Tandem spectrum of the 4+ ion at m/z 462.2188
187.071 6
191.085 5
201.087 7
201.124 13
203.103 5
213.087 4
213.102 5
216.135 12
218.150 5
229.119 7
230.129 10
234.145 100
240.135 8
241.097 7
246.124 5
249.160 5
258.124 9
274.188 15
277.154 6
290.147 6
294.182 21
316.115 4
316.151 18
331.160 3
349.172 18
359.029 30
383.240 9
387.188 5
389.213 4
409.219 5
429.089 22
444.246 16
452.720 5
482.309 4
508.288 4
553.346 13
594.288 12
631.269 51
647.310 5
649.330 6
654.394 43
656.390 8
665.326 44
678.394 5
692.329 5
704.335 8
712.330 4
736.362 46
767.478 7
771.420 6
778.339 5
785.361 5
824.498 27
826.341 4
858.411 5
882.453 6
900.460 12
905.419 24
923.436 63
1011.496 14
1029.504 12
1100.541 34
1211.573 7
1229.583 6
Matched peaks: 656.39 y(5), 771.42 y(6) +D, 900.46 y(7) +E, 1029.50 y(8) +E, 1100.54 y(9) +A, 1229.58 y(10) +E, 201.12 b(2) +SL, 316.15 b(3) +D, 387.19 b(4) +A, 882.45 y(7)-H2O, 1011.50 y(8)-H2O, 1211.57 y(10)-H2O, 923.44 p(2+)
Sequence: SLDAETEAEEDHMLKK
ID confidence: secure
Modified residues: none | Calculated monoisotopic mass: 1844.8462 Da | Explained intensity: 23% | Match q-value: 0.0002 | Protein match: DNA-directed RNA polymerase II subunit RPB1 (RPO21, P04050) | Position in protein: 1247-1262 | Protein's organism: Saccharomyces cerevisiae | Precursor neutral mass: 1844.846 Da

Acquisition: Taxonomy: Saccharomyces cerevisiae. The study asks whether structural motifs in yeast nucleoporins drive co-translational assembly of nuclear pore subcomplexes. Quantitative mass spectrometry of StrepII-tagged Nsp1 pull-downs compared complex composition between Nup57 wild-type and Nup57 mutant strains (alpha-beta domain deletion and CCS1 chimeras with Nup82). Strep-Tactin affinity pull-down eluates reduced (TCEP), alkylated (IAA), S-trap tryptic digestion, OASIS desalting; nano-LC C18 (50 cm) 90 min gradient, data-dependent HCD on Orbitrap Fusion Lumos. The sample: material: affinity pull-down eluate. The protease used was trypsin. Source instrument: Orbitrap Fusion Lumos. Where isotope peaks gave a fragment's charge, it was converted to its singly charged m/z.